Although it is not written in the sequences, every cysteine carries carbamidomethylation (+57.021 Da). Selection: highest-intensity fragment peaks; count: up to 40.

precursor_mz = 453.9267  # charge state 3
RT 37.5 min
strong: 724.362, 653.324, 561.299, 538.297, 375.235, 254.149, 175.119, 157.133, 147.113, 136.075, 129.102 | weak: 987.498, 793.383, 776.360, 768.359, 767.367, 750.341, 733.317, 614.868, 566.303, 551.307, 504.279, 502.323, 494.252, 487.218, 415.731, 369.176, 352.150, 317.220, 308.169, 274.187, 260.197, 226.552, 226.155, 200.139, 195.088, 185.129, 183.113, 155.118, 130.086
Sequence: MKREEALELLK [highly likely]
Chemical formula: C59H106N16O18S
Error: -0.7 ppm
Bonds covered: 5 of 10
Taxon: Fervidobacterium pennivorans
Measured neutral mass: 1358.758 Da
Order not shown by the fragments: K2-L7
Fragment ions:
129.102  y(1)-18
130.086  y(1)-17
147.113  y(1)
260.197  y(2)
494.252  b(8)^2+
502.323  y(4)
614.868  y(10)^2+
987.498  b(8)

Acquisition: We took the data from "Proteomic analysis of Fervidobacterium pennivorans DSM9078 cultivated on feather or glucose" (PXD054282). The sample originates from Fervidobacterium pennivorans DSM 9078. Conditions of this sample: strain: DSM 9078; genome: CP003260. The sample was digested using trypsin. For these measurements the instrument was Orbitrap Exploris 480.